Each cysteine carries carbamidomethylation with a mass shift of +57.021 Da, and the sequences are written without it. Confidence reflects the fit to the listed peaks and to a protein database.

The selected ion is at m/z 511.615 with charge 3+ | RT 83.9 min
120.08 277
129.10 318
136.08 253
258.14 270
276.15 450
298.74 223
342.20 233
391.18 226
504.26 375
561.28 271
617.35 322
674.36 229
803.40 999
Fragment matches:
m/z 276.15: y2
m/z 391.18: y3
m/z 504.26: y4
m/z 617.35: y5
m/z 561.28: b4
m/z 674.36: b5
m/z 803.40: b6
m/z 129.10: y1-H2O
m/z 258.14: y2-H2O
m/z 120.08: F immonium
Best candidate: QREFLEILIDEK
Probability: 99%
Intensity explained: 84% | Bonds covered: 7 of 11 | Organism: Streptococcus mutans | Neutral mass: 1531.823 Da | Residues whose order the peaks leave open: Q1-F4, E11-K12

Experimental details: The sample is from Streptococcus mutans serotype C. The sample: material: cytoplasmic membrane; medium: Terleckyj defined medium; genotype: sfp deletion. The sample was digested using trypsin. Instrument: Q Exactive HF.